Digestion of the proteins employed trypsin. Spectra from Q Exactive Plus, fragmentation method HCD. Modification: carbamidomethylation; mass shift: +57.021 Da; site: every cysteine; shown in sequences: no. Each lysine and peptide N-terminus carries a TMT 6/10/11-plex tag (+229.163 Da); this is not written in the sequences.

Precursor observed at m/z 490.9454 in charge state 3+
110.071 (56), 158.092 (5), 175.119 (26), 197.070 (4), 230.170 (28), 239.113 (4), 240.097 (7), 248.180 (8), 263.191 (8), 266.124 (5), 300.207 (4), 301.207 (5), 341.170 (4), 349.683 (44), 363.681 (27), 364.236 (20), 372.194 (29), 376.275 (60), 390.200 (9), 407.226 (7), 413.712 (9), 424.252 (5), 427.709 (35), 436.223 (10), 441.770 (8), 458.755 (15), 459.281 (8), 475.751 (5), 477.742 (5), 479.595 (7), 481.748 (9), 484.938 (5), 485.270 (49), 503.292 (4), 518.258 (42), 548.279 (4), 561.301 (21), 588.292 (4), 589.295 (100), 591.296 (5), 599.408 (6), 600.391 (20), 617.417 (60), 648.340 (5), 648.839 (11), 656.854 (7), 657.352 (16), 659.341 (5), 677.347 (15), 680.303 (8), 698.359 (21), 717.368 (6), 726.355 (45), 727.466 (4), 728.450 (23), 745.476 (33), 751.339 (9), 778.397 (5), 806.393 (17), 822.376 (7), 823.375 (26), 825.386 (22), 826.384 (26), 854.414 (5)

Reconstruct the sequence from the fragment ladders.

The 3+ precursor ion, m/z 490.9454, has neutral mass 1469.814 Da.

The y ions, taken from the C-terminus, build up from water plus a proton (19.018):
y1 376.275: +357.257 = K(+229.16)
y3 617.417: +241.142 = a gap that fits L/I + Q (order open)
y4 745.476: +128.059 = Q
Final y -> MH+: 725.35 = an unread stretch

Take a proton (1.007) as the start and read the b series from the N-terminus:
b1 390.200: +389.193 = C(+57.02) with the terminal +229.16
b2 518.258: +128.058 = Q
b3 589.295: +71.037 = A
b4 726.355: +137.060 = H
b5 854.414: +128.059 = Q
Delta (MH+ - H2O - last b): 598.40 = an unread stretch

That gives CQAHQ<241.142>K; these steps do not settle the rest.

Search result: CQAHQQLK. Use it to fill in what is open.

- QL: calculated 241.143, observed 241.142
Whole peptide: calculated 1469.818 Da, measured 1469.814.

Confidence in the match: 99%
Fragment assignments: 110.07 = Imm-H, 230.17 = intact tag, 266.12 = HQ internal, 363.68 = b4++, 376.28 = y1+, 390.20 = b1+, 427.71 = b5++, 441.77 = y5++, 484.94 = prec-H2O+++, 485.27 = prec-NH3+++, 518.26 = b2+, 548.28 = b7++, 561.30 = a3+, 589.30 = b3+, 599.41 = y3-H2O+, 600.39 = y3-NH3+, 617.42 = y3+, 698.36 = a4+, 726.36 = b4+, 727.47 = y4-H2O+, 728.45 = y4-NH3+, 745.48 = y4+, 854.41 = b5+